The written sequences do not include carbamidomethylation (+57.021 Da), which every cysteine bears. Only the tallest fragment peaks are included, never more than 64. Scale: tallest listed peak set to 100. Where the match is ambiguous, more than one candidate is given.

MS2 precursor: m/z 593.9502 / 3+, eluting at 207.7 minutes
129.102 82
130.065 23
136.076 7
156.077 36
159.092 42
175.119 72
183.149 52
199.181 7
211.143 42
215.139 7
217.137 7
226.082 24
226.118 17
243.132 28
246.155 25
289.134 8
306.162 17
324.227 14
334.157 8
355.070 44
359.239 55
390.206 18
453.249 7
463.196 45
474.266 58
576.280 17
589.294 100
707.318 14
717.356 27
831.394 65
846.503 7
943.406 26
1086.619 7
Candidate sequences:
* WFELMIENQDDLAR, probability 0.99
Modified residues: none
Molecular formula: C79H118N20O25S
Monoisotopic mass: 1778.8298 Da
Intensity explained: 60%
Species: Pseudomonas putida
Residues the ladder does not order: W1-F2, I6-E7
Fragment assignments:
- 589.294: y5
- 175.119: y1
- 831.394: y7
- 474.266: y4
- 359.239: y3
- 463.196: b3
- 159.092: Imm-W
- 243.132: int EL
- 717.356: y6
- 943.406: y8-NH3
- 246.155: y2
- 306.162: a2
- 576.280: b4
- 707.318: b5
- 334.157: b2
- 215.139: int EL-CO

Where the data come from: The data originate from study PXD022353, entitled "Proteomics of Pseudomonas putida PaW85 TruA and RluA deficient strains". The sample was taken from Pseudomonas putida KT2440. Digestion enzyme: trypsin. Data were collected on LTQ Orbitrap XL.